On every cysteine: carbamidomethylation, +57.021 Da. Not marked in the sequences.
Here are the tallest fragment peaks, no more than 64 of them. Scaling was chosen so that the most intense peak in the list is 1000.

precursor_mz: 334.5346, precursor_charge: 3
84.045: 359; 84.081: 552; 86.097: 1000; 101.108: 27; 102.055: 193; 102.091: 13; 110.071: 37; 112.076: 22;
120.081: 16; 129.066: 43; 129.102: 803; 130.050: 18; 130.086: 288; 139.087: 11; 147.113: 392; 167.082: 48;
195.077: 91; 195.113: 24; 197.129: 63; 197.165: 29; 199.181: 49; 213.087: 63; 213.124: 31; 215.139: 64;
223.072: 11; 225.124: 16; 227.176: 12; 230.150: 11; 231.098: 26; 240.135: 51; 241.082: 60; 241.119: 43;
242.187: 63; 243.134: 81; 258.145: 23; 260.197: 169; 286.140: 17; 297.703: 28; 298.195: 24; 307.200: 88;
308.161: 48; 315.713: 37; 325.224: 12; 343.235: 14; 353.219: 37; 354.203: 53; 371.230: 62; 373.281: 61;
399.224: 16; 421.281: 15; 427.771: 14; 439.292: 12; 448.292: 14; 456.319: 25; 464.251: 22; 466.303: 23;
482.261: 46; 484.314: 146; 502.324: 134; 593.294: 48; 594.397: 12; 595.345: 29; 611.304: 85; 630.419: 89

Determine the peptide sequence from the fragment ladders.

With a charge of 3+, the precursor at m/z 334.5346 amounts to 1000.582 Da as a neutral molecule.

Reading from the C-terminal end, the y series starts at water plus a proton (19.018):
y1 147.113: +128.095 = K
y2 260.197: +113.084 = L/I
y3 373.281: +113.084 = L/I
y4 502.324: +129.043 = E
y5 630.419: +128.095 = K
Going from the last y ion to the whole peptide (MH+): 371.17 = a stretch that the mass alone does not identify

The steps fix [371.17]KELLK, where a mass stands for residues that they leave open. Any L could be I.

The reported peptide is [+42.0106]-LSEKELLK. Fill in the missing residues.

Gap 371.17 -> [+42.0106]-LSE (371.169)
Whole peptide: calculated 1000.580 Da, measured 1000.582.

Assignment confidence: 99%
Assignments:
147.113  y1
260.197  y2
373.281  y3
502.324  y4
630.419  y5
315.713  y5^2+
243.134  b2
129.102  y1-H2O
130.086  y1-NH3
242.187  y2-H2O
484.314  y4-H2O
307.200  y5-NH3^2+
371.230  y6-H2O^2+
225.124  b2-H2O
482.261  b4-H2O
611.304  b5-H2O
215.139  a2
199.181  internal LL-CO
227.176  internal LL
230.150  internal EK-CO
240.135  internal EK-H2O
258.145  internal EK
84.045  imm E-H2O
84.081  imm K-NH3
86.097  imm L/I
101.108  imm K
102.055  imm E